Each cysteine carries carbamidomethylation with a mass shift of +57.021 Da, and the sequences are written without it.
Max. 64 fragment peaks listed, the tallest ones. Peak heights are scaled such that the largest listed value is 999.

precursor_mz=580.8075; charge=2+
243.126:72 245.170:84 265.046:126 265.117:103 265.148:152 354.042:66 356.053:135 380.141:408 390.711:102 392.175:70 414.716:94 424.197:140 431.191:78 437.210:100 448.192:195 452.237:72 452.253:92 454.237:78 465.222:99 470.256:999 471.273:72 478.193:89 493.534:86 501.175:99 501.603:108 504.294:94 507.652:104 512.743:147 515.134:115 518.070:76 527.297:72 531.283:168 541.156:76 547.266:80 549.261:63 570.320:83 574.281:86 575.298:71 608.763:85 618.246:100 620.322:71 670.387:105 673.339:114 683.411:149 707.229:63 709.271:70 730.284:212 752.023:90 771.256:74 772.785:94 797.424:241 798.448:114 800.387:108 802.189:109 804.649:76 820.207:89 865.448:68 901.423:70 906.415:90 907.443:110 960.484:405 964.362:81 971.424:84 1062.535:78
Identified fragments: 470.26 [y4], 531.28 [y9^2+], 452.25 [y4-H2O], 390.71 [y7-NH3^2+], 574.28 [b5-H2O]
Best match: VTYDLVPEPK
Match confidence: 35%

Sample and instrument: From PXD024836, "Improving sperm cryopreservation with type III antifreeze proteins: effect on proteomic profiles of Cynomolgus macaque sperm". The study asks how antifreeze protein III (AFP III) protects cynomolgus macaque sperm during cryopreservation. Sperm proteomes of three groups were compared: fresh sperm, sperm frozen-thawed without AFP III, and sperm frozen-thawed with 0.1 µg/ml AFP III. Peptides were produced with trypsin as the protease. The instrument in this experiment was timsTOF Pro.